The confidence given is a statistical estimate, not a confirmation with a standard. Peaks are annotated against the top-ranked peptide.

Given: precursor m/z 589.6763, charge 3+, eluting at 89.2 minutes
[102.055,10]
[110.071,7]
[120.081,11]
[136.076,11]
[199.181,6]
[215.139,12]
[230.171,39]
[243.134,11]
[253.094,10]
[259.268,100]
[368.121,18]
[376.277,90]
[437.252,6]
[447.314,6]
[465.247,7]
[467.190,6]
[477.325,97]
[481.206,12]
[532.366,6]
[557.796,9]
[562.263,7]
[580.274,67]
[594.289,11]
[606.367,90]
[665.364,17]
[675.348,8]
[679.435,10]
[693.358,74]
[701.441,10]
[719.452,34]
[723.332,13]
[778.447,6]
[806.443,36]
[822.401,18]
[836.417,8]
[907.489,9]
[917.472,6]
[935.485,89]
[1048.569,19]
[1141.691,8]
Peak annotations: {"y1 +K[TMT6plex]": 376.277, "y2 +T": 477.325, "y3 +E": 606.367, "y4 +L": 719.452, "b4": 465.247, "b5 +D": 580.274, "b6 +I": 693.358, "b7 +I": 806.443, "b8 +E": 935.485, "b9 +I": 1048.569, "y4-H2O": 701.441, "b5-H2O": 562.263, "b6-H2O": 675.348, "b8-H2O": 917.472, "a4": 437.252, "a6": 665.364, "a7": 778.447, "a8": 907.489, "internal-IE-CO": 215.139, "internal-IE": 243.134, "internal-DH": 253.094, "internal-DHD": 368.121, "internal-VDHD": 467.190, "internal-DHDI": 481.206, "immonium E": 102.055, "immonium H": 110.071, "intact tag": 230.171}
Best hit: LVDHDIIEILETK[TMT6plex]
Posterior probability: 0.99
Formula: C77[13C]4H136N17[15N]O25
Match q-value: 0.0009
Protein match: ATP-dependent 6-phosphofructokinase (pfkA, O34529)
Residues: 291-303
Protein's organism: Bacillus subtilis
Measured neutral mass: 1766.007 Da
Residues the ladder does not order: L1-H4

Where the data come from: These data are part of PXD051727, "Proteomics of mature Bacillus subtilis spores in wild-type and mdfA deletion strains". Source species: Bacillus subtilis PY79. Experimental condition: strain: PY79; material: mature spores; extract: high pH reversed-phase peptide fraction; fraction: 2. Peptides were generated by digestion with trypsin. Which instrument? Orbitrap Fusion.